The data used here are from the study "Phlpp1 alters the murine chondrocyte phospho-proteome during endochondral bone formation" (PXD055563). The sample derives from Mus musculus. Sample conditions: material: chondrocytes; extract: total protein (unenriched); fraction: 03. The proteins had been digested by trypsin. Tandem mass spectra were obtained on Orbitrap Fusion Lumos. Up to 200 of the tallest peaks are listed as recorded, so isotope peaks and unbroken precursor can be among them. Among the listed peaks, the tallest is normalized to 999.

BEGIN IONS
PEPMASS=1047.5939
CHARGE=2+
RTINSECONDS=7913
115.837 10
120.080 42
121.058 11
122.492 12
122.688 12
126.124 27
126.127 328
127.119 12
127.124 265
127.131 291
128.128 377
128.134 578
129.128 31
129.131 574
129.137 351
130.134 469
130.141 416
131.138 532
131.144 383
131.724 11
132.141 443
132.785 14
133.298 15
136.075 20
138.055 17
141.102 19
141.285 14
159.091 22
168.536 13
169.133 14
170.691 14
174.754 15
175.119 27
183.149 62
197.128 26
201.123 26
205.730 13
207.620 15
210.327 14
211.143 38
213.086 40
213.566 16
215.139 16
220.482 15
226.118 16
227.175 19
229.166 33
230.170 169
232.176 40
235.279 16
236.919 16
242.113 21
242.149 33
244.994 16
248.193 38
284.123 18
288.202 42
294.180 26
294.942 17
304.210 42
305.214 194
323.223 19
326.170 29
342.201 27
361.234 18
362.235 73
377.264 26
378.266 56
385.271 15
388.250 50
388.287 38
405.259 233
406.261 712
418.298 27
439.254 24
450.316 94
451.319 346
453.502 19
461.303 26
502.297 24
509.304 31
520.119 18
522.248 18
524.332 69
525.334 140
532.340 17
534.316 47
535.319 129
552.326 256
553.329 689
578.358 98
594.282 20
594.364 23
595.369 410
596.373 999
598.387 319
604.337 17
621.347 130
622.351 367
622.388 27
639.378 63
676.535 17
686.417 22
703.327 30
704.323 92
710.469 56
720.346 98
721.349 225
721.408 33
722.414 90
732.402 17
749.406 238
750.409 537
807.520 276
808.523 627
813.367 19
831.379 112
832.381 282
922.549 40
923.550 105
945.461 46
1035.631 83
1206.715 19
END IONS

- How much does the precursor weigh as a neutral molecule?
  Result 2093.173 Da; calc: (m/z − 1.00728) × 2.

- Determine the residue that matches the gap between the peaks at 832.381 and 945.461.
  A gap of 113.080 fits leucine or isoleucine (L/I), residue mass 113.084.

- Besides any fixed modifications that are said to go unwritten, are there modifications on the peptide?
  Yes, record a TMTpro tag on the N-terminus, trioxidation on C3 and a TMTpro tag on K12.

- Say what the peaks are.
  120.08 [F immonium]; 126.12 [tag reporter]; 126.13 [tag reporter]; 127.12 [tag reporter]; 127.12 [tag reporter]; 127.13 [tag reporter]; 128.13 [tag reporter]; 128.13 [tag reporter]; 129.13 [tag reporter]; 129.13 [tag reporter]; 129.14 [tag reporter]; 130.13 [tag reporter]; 130.14 [tag reporter]; 131.14 [tag reporter]; 131.14 [tag reporter]; 132.14 [tag reporter]; 305.21 [tag ion]; 326.17 [int. LDP]; 342.20 [int. ILD]; 378.27 [a1]; 406.26 [b1]; 439.25 [int. ILDP]; 451.32 [y1]; 525.33 [a2]; 535.32 [b2-H2O]; 553.33 [b2]; 598.39 [y2]; 704.32 [b3]; 808.52 [y4]; 832.38 [b4]; 923.55 [y5]; 945.46 [b5]

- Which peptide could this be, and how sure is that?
  [+304.2071]-TFC[+47.9847]QLILDPIFK[+304.2071]
Certainty: 0.90
Next best: none close